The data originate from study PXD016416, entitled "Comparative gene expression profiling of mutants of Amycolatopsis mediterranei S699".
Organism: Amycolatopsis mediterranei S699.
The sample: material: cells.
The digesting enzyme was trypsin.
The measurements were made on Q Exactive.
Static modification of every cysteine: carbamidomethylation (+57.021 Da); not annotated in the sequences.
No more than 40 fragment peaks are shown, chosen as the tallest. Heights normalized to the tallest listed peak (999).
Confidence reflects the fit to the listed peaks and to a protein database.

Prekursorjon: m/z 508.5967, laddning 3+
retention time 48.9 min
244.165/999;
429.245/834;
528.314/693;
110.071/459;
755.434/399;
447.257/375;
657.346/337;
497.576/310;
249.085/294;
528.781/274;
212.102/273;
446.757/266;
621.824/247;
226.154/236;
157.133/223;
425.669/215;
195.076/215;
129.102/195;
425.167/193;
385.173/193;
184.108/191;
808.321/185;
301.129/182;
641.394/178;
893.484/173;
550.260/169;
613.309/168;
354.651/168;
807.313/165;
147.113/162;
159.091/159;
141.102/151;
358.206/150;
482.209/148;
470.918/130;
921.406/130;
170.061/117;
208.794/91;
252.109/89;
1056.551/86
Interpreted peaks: 147.113: y1, 244.165: y2, 358.206: y3, 429.245: y4, 528.314: y5, 641.394: y6, 755.434: y7, 446.757: y8++, 212.102: b2, 385.173: b6++, 129.102: y1-H2O, 226.154: y2-H2O, 195.076: b2-NH3, 184.108: a2, 252.109: internal HN, 301.129: internal YH, 110.071: immonium H, 159.091: immonium W
Potential peptides:
* NPAWYHNLVANPK - firm, 99%
Formula: C71H102N20O18
Matched intensity: 57%
Cleavages seen: 9 of 12
Species: Amycolatopsis mediterranei
Precursor neutral mass: 1522.768 Da